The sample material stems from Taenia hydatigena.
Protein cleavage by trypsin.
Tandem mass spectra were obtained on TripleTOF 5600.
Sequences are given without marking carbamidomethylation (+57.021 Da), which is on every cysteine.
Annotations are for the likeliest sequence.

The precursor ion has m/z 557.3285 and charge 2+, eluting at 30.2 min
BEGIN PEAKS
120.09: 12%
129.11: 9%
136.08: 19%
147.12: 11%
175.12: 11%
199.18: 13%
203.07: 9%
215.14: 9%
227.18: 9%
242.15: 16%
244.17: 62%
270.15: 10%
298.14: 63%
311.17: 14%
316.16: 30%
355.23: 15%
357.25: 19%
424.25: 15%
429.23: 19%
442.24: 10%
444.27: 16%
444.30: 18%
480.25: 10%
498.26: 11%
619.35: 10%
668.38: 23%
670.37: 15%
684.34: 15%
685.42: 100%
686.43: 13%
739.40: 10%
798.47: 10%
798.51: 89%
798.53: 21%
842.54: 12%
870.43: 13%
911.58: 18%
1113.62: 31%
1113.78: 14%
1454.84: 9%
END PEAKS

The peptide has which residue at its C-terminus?
Lysine (K)

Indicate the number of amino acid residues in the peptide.
10 amino acid residues.

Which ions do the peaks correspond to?
| m/z | ion |
|---|---|
| 147.12 | y1 |
| 244.17 | y2 |
| 357.25 | y3 |
| 444.27 | y4 |
| 685.42 | y6 |
| 798.51 | y7 |
| 911.58 | y8 |
| 203.07 | b2 |
| 429.23 | b4 |
| 670.37 | b6 |
| 298.14 | b3-H2O |
| 739.40 | b7-H2O |
| 242.15 | int IQ |
| 355.23 | int LIQ |

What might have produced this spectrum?
DSLIQLSLPK - near certain

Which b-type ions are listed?
b2, b4 and b6.